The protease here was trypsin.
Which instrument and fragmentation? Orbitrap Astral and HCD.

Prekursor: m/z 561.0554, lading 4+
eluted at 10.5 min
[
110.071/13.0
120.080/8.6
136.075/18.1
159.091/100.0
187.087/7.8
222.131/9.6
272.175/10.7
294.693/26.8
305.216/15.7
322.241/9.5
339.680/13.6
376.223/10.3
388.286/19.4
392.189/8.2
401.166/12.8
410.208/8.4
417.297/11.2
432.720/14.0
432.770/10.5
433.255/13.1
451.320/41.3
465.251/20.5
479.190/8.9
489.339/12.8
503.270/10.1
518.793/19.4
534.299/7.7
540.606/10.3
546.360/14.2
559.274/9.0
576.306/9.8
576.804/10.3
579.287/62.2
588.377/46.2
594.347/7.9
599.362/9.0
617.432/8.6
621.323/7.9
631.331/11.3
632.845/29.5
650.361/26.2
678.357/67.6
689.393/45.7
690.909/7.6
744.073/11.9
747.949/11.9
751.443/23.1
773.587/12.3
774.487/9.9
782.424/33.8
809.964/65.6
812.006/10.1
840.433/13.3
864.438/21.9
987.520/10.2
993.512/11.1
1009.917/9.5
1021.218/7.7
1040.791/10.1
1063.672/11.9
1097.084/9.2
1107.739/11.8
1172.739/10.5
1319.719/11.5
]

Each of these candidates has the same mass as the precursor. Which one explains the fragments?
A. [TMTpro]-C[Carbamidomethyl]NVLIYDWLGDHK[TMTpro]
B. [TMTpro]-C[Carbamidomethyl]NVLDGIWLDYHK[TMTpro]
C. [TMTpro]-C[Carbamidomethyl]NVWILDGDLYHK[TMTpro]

C, [TMTpro]-C[Carbamidomethyl]NVWILDGDLYHK[TMTpro].

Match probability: 99%
Fragment annotation:
m/z 451.320: y1
m/z 588.377: y2
m/z 294.693: y2^2
m/z 751.443: y3
m/z 376.223: y3^2
m/z 432.770: y4^2
m/z 518.793: y6^2
m/z 576.306: y7^2
m/z 632.845: y8^2
m/z 689.393: y9^2
m/z 782.424: y10^2
m/z 465.251: b1
m/z 579.287: b2
m/z 678.357: b3
m/z 864.438: b4
m/z 650.361: a3
m/z 401.166: int LDGD
m/z 110.071: Imm-H
m/z 136.075: Imm-Y
m/z 159.091: Imm-W
m/z 305.216: whole tag
m/z 576.804: y7^2 13C